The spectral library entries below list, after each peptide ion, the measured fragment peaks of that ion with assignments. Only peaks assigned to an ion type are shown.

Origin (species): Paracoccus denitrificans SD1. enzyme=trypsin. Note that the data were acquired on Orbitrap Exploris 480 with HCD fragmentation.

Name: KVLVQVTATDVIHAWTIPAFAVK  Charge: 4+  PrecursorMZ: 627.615
228.134 21 VQ internal
246.181 17 y(2)
284.694 13 b(5)++
316.164 16 PAF internal
316.692 39 y(6)++
341.218 13 LVQ internal
341.255 13 b(3)
375.747 14 b(7)-H2O++
384.752 18 b(7)++
387.203 29 PAFA internal
440.326 39 b(4)
464.287 7 y(4)
486.271 12 PAFAV internal
568.381 67 b(5)
620.844 28 y(11)++
632.376 100 y(6)
667.452 46 b(6)
784.440 14 y(14)++
834.955 38 y(15)++
846.508 22 y(8)
870.480 32 y(16)++
872.989 13 b(16)-H2O++
873.492 18 b(16)-H2O++ isotope
911.998 11 y(17)-H2O++
921.002 28 y(17)++
1032.586 32 y(9)
1103.622 29 y(10)
1240.684 22 y(11)
Confidence in the match: confident

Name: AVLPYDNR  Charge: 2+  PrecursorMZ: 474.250
70.066 43 immonium P
72.081 58 immonium V
86.097 100 immonium L/I
136.076 13 immonium Y
143.118 46 a(2)
171.113 72 b(2)
175.119 24 y(1)
289.161 29 y(2)
332.656 57 y(5)++
389.198 11 y(6)++
404.189 6 y(3)
567.252 13 y(4)
664.304 76 y(5)
777.389 14 y(6)
Confidence in the match: confident

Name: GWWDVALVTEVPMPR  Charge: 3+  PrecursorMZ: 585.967
159.092 24 immonium W
175.119 2 y(1)
201.124 3 VT internal
213.087 3 TE-H2O internal
213.160 2 LV internal
215.103 2 DV internal
216.113 19 a(2)
231.097 13 TE internal
244.108 23 b(2)
250.636 16 y(4)++
255.145 15 y(2)-NH3
272.173 18 y(2)
286.140 7 DVA internal
300.170 3 y(5)++
302.113 6 WD internal
399.227 3 DVAL internal
401.180 3 WDV internal
403.211 3 y(3)
500.265 100 y(4)
545.211 3 b(4)
599.334 19 y(5)
644.284 3 b(5)
715.318 8 b(6)
728.378 17 y(6)
828.407 8 b(7)
829.425 37 y(7)
910.477 2 y(8)-H2O
928.490 14 y(8)
1041.586 3 y(9)
1112.614 4 y(10)
Confidence in the match: confident